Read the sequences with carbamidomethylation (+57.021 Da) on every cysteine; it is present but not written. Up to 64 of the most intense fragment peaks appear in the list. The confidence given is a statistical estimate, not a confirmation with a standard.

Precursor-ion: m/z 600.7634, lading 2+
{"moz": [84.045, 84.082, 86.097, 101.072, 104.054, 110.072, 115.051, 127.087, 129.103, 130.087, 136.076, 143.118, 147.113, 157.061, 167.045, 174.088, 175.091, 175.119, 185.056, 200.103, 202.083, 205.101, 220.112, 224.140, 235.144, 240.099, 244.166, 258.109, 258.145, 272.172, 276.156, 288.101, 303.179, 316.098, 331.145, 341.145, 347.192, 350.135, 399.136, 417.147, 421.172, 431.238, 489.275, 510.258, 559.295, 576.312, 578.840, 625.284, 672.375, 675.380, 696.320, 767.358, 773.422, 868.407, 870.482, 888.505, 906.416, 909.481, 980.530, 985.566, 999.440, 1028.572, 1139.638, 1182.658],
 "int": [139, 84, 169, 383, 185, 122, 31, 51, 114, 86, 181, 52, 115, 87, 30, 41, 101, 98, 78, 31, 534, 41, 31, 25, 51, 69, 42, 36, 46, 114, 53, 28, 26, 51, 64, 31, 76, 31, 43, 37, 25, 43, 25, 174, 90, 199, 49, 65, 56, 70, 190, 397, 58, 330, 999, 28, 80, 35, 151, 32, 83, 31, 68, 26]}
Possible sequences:
- SNMTAADYAEK: 99%
Error: -0.5 ppm
Matched intensity: 46%
Bond coverage: 9 of 10
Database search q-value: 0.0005
Source protein: Aminodeoxychorismate synthase component 1 (pabB, A0A7H8UKS6)
Location: 175-185
Species: Enterobacter cloacae
Precursor neutral mass: 1199.512 Da
Fragment assignments:
202.083 → b_2+
767.358 → y_7+
868.407 → y_8+
696.320 → y_6+
104.054 → M immonium
136.076 → Y immonium
510.258 → y_4+
84.045 → E-H2O immonium
147.113 → y_1+
129.103 → y_1-H2O+
130.087 → y_1-NH3+
84.082 → K-NH3 immonium
999.440 → y_9+
185.056 → b_2-NH3+
347.192 → y_3+
625.284 → y_5+
276.156 → y_2+
316.098 → b_3-NH3+
258.145 → y_2-H2O+
174.088 → a_2+
417.147 → b_4-NH3+
258.109 → internal AAD
350.135 → internal ADY
421.172 → internal AADY

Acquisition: Sample from Enterobacter cloacae. Sample details: strain: ATCC 23355; material: cell lysate; extract: streptavidin enrichment of click-labelled proteins. Protein cleavage by trypsin. Measured on Q Exactive Plus. Processing: isotope clusters collapsed and converted to charge 1; other peaks left as measured.